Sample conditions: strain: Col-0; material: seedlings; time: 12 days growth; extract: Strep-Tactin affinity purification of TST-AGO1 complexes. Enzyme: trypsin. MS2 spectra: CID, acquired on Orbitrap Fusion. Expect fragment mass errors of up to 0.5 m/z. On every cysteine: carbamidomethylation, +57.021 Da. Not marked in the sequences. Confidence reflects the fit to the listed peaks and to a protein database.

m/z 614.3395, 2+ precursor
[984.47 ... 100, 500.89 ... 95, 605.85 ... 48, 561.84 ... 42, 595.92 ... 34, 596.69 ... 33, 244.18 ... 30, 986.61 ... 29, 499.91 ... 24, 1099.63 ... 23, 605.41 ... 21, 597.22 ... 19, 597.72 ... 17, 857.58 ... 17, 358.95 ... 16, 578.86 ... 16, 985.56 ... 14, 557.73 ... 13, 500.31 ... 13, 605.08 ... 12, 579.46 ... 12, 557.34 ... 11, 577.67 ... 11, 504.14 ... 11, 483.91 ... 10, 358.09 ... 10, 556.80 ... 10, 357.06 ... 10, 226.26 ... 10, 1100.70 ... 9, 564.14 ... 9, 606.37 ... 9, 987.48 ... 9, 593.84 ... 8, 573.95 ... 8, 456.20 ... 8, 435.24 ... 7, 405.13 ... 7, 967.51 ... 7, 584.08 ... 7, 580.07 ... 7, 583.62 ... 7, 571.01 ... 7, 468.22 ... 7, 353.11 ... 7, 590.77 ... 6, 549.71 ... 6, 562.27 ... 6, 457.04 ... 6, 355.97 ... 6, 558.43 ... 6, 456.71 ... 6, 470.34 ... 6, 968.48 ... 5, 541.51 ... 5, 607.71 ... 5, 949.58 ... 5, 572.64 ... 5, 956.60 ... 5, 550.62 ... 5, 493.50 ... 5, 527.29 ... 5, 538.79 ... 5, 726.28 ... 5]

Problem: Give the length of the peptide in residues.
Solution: It has 11 residues.

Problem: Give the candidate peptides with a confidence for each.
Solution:
1. KLEGQSNNIPK (confident, 99%)

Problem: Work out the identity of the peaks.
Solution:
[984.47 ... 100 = b9, 500.89 ... 95 = unassigned, 605.85 ... 48 = unassigned, 561.84 ... 42 = unassigned, 595.92 ... 34 = unassigned, 596.69 ... 33 = unassigned, 244.18 ... 30 = y2, 986.61 ... 29 = y9, 499.91 ... 24 = unassigned, 1099.63 ... 23 = y10, 605.41 ... 21 = prec-H2O^2+, 597.22 ... 19 = unassigned, 597.72 ... 17 = unassigned, 857.58 ... 17 = y8, 358.95 ... 16 = unassigned, 578.86 ... 16 = unassigned, 985.56 ... 14 = b9 isotope, 557.73 ... 13 = unassigned, 500.31 ... 13 = unassigned, 605.08 ... 12 = unassigned, 579.46 ... 12 = unassigned, 557.34 ... 11 = unassigned, 577.67 ... 11 = unassigned, 504.14 ... 11 = unassigned, 483.91 ... 10 = unassigned, 358.09 ... 10 = unassigned, 556.80 ... 10 = unassigned, 357.06 ... 10 = y3, 226.26 ... 10 = y2-H2O, 1100.70 ... 9 = y10 isotope, 564.14 ... 9 = unassigned, 606.37 ... 9 = unassigned, 987.48 ... 9 = y9 isotope, 593.84 ... 8 = unassigned, 573.95 ... 8 = unassigned, 456.20 ... 8 = unassigned, 435.24 ... 7 = unassigned, 405.13 ... 7 = unassigned, 967.51 ... 7 = b9-NH3, 584.08 ... 7 = unassigned, 580.07 ... 7 = unassigned, 583.62 ... 7 = unassigned, 571.01 ... 7 = unassigned, 468.22 ... 7 = unassigned, 353.11 ... 7 = unassigned, 590.77 ... 6 = unassigned, 549.71 ... 6 = unassigned, 562.27 ... 6 = unassigned, 457.04 ... 6 = unassigned, 355.97 ... 6 = unassigned, 558.43 ... 6 = unassigned, 456.71 ... 6 = unassigned, 470.34 ... 6 = unassigned, 968.48 ... 5 = unassigned, 541.51 ... 5 = unassigned, 607.71 ... 5 = unassigned, 949.58 ... 5 = unassigned, 572.64 ... 5 = unassigned, 956.60 ... 5 = a9, 550.62 ... 5 = unassigned, 493.50 ... 5 = unassigned, 527.29 ... 5 = unassigned, 538.79 ... 5 = unassigned, 726.28 ... 5 = unassigned]

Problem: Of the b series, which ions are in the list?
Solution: b9.